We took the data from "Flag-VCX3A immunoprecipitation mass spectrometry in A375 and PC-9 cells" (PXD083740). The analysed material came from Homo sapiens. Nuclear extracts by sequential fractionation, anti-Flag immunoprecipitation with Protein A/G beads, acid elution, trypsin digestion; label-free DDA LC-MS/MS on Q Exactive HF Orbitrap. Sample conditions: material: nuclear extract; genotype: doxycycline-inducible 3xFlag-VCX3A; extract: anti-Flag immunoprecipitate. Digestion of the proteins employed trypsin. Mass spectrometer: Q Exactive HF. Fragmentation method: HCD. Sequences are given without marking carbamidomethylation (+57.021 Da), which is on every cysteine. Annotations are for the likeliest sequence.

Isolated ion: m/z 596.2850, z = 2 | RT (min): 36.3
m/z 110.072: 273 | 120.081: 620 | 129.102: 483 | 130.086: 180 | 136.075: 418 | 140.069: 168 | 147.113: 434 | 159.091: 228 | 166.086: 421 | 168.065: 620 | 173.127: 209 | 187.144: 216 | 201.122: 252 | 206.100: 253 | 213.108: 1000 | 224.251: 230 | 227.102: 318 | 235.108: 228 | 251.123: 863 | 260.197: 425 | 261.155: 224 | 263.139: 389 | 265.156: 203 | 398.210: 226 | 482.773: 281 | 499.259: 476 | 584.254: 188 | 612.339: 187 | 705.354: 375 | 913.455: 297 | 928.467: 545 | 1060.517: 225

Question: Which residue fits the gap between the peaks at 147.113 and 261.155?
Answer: The gap amounts to 114.042; the matching residue is asparagine (N) at residue mass 114.043.

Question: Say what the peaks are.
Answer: {"147.113": "y1 +K", "261.155": "y2 +N", "398.210": "y3 +H", "499.259": "y4 +T", "612.339": "y5 +I", "913.455": "y7 +DW", "1060.517": "y8 +F", "129.102": "y1-H2O", "130.086": "y1-NH3", "251.123": "a2", "110.072": "immonium H", "120.081": "immonium F", "159.091": "immonium W"}

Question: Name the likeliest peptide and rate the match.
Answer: MFDWITHNK
Match confidence: almost certain

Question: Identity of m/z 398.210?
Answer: The signal at m/z 398.210 corresponds to y3, namely the last 3 residues (HNK), charge 1+.

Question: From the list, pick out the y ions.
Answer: y1, y2, y3, y4, y5, y7 and y8.

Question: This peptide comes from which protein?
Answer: Triple functional domain protein (TRIO, O75962), residues 352 to 360.

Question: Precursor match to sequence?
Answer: Calc. m/z 596.2844, error +1.0 ppm.